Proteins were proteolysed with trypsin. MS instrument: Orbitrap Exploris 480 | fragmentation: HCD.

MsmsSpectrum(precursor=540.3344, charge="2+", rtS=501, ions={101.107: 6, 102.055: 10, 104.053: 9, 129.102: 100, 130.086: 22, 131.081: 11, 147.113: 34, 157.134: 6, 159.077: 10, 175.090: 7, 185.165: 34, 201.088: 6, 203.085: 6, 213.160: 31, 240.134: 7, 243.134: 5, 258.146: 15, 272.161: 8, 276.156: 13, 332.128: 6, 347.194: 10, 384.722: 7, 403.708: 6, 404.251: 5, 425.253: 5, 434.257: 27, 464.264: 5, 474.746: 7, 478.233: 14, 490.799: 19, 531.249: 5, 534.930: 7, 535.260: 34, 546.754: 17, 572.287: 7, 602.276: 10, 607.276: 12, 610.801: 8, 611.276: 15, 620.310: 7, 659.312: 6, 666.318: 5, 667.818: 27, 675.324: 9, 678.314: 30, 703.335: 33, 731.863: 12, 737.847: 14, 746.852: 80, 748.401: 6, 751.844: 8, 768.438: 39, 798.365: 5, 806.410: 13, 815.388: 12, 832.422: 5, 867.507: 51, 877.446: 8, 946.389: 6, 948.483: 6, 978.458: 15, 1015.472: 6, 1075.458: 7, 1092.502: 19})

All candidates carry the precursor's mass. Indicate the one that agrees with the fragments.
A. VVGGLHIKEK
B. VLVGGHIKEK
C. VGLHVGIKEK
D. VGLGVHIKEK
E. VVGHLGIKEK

Answer: B

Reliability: 0.99
Peak identities: imm(K) = 101.107; imm(E) = 102.055; y1-H2O+ = 129.102; y1-NH3+ = 130.086; y1+ = 147.113; a2+ = 185.165; b2+ = 213.160; y2-H2O+ = 258.146; y2+ = 276.156; y7++ = 384.722; y3+ = 404.251; y8-H2O++ = 425.253; y8++ = 434.257; y9++ = 490.799; y7+ = 768.438; y8+ = 867.507
Likely interfering peptide: KSALENGDKAEMAEK (3+, m/z 540.94): y3+ = 347.194; y4+ = 478.233; y5+ = 607.276; y6+ = 678.314; y7+ = 806.410; b8+ = 815.388; y9+ = 978.458; y10+ = 1092.502